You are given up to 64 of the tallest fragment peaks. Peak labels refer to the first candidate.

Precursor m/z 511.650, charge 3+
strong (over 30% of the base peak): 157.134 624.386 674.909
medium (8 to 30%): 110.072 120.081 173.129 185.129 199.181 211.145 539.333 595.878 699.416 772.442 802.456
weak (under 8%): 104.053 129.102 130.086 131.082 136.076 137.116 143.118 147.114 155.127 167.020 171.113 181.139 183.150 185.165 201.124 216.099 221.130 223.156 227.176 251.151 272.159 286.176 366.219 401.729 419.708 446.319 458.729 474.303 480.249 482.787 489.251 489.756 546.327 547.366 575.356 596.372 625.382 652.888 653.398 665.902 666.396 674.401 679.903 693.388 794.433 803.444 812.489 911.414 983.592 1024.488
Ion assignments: 181.139 y1 +R[+6.0201], 366.219 y3 +QG, 802.456 y7, 401.729 y7++, 482.787 y8++ +R[+6.0201], 539.333 y9++ +L, 595.878 y10++ +I, 624.386 y11++ +G, 674.909 y12++ +T, 185.129 b2 +AI, 286.176 b3 +T, 665.902 y12-H2O++, 666.396 y12-NH3++, 575.356 b11-H2O++, 157.134 a2, 143.118 GI-CO internal, 171.113 GI internal, 183.150 PL-CO internal, 199.181 IL-CO internal, 211.145 PL internal, 227.176 IL internal, 272.159 ITG internal, 446.319 GILR[+6.0201] internal
Suggested sequence: AITGILR[+6.0201]PPLEQGR[+6.0201] (prob. 99%)
Calculated mass: 1531.9237 Da
Bonds covered: 8 of 13
From protein: Periplakin (PPL, O60437)
Species: Homo sapiens
Measured neutral mass: 1531.928 Da
Order taken from the database: A1-I2, P8-E11, Q12-G13

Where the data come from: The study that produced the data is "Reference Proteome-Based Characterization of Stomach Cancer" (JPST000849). Origin (species): Homo sapiens. Experimental condition: strain: SNU-1; material: cells; health: stomach cancer; fraction: fraction 7. The protease used was trypsin. Mass spectrometer Q Exactive, fragmentation HCD.